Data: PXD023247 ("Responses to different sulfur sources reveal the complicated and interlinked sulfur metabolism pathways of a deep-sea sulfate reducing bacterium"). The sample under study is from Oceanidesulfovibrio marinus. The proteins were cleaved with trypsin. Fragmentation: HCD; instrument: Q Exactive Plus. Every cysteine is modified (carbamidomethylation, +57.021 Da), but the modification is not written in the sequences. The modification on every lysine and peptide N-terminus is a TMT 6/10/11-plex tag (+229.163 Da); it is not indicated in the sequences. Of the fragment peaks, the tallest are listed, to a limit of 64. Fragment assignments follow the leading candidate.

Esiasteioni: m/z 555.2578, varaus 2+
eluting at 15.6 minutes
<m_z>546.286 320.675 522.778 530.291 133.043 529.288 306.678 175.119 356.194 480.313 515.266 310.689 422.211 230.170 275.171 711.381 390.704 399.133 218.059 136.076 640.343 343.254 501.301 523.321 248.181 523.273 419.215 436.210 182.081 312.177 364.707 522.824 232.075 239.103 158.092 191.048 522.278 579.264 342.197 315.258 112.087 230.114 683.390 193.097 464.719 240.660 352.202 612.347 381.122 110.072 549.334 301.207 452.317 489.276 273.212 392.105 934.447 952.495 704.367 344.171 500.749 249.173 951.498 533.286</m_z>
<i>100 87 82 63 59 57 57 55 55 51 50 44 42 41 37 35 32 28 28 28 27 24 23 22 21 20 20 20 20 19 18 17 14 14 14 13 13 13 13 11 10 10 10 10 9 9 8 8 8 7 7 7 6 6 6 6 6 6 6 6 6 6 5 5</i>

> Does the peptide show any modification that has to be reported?
Negative.

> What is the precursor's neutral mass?
First m/z − 1.00728, then × 2: 1108.501 Da.

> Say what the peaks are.
| m/z | ion |
|---|---|
| 182.08 | y1 +Y |
| 239.10 | y2 +G |
| 399.13 | y3 +C |
| 343.25 | b1 +I |
| 480.31 | b2 +H |
| 640.34 | b3 +C |
| 711.38 | b4 +A |
| 356.19 | b4 2+ |
| 436.21 | b5 2+ +C |
| 464.72 | b6 2+ +G |
| 381.12 | y3-H2O |
| 315.26 | a1 |
| 452.32 | a2 |
| 612.35 | a3 |
| 683.39 | a4 |
| 392.11 | internal-CAC |
| 110.07 | H immonium |
| 133.04 | C(cam) immonium |
| 136.08 | Y immonium |
| 230.17 | intact tag |

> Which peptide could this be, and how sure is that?
IHCACGY - confident, 98%

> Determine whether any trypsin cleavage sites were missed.
None present.

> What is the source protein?
Large ribosomal subunit protein bL31 (rpmE, A0A6P1ZBY8), residues 14 to 20.